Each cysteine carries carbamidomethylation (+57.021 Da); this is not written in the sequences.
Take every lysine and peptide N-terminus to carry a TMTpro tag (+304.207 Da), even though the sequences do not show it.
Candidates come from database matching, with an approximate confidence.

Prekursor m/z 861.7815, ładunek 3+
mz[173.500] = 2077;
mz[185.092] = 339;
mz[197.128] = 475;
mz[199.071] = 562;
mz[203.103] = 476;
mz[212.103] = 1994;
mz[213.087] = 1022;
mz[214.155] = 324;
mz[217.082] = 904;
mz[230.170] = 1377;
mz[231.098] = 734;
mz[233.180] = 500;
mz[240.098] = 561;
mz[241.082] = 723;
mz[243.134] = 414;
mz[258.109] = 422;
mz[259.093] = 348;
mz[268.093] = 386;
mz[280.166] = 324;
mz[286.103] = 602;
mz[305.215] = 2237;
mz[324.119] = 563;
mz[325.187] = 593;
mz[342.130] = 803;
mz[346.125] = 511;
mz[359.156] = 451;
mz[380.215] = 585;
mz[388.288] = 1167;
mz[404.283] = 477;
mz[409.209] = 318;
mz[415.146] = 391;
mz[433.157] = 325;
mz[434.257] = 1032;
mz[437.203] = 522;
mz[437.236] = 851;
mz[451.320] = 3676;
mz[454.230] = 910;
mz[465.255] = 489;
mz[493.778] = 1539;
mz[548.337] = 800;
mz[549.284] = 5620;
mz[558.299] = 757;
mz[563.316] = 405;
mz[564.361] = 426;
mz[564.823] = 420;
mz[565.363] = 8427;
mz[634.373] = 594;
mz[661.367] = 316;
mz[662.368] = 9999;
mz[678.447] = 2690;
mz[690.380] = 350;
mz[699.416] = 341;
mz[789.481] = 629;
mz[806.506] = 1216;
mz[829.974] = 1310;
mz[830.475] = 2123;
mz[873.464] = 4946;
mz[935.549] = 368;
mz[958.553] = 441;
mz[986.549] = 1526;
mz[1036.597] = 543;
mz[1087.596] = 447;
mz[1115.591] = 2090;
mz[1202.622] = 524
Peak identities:
- y1 +K, 451.320
- y2 +N, 565.363
- y3 +I, 678.447
- y4 +Q, 806.506
- y5 +E, 935.549
- y6 +T, 1036.597
- b1 +E, 434.257
- b2 +D, 549.284
- b3 +L, 662.368
- b5 +PN, 873.464
- b6 +L, 986.549
- b7 +E, 1115.591
- b8 +S, 1202.622
- y2-17, 548.337
- y4-17, 789.481
- a3, 634.373
- a6, 958.553
- a7, 1087.596
- int ES-18, 199.071
- int ET-28, 203.103
- int PN, 212.103
- int ET-18, 213.087
- int ES, 217.082
- int ET, 231.098
- int EQ-18, 240.098
- int EE-18, 241.082
- int LE, 243.134
- int EQ, 258.109
- int EE, 259.093
- int LPN, 325.187
- int SEE, 346.125
- int TEQ, 359.156
- int ESSE, 433.157
- int PNLE, 454.230
- tag ion, 305.215
Proposed peptide: EDLPNLESSEETEQINK - 99%
Monoisotopic mass: 2582.3209 Da
Precursor error: +0.7 ppm
Share of listed intensity explained: 74%
Cleavages seen: 13 of 16
Protein: Vacuolar protein sorting-associated protein 35 (Vps35, A0A8I6AI89)
Organism: Rattus norvegicus

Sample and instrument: The sample originates from Rattus norvegicus. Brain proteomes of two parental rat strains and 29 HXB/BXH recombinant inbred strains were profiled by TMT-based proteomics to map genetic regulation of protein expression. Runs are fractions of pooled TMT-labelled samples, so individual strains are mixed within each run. The proteins were cleaved with trypsin. Fragmentation: HCD; instrument: Orbitrap Fusion.